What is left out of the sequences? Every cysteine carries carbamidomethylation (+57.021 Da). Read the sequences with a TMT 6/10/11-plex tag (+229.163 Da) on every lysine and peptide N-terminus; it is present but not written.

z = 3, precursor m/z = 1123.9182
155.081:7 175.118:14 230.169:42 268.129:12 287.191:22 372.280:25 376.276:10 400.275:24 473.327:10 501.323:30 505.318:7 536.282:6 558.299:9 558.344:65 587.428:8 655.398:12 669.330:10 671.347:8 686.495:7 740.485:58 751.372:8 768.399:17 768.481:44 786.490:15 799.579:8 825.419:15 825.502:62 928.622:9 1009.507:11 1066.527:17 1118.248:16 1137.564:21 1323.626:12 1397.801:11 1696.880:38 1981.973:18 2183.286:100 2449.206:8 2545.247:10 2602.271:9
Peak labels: internal GP 155.081 | y1+ 175.118 | whole tag 230.169 | internal P(ox)GP 268.129 | b1+ 287.191 | a2+ 372.280 | b2+ 400.275 | a3+ 473.327 | b3+ 501.323 | y6+ 558.299 | b4+ 558.344 | b5+ 655.398 | y7+ 671.347 | a6+ 740.485 | y8-NH3+ 751.372 | y8+ 768.399 | b6+ 768.481 | y9+ 825.419 | b7+ 825.502 | y11+ 1009.507 | y12+ 1066.527 | p-NH3+++ 1118.248 | y13+ 1137.564 | y15+ 1323.626 | y26+ 2545.247 | y27+ 2602.271
Best hit: GLTGPIGP(ox)P(ox)GPAGAP(ox)GDKGEAGPSGPP(ox)GPTGAR
Est. probability: 30%
Alternatives: GLTGPIGPP(ox)GP(ox)AGAP(ox)GDKGEAGPSGPP(ox)GPTGAR, probability 30%
Measured neutral mass: 3368.733 Da

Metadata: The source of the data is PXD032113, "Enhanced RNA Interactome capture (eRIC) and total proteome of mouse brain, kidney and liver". The sample derives from Mus musculus. Experimental condition: strain: C57BL/6J; genotype: wild type. Protein cleavage by trypsin. Analysis was carried out on Orbitrap Fusion Lumos.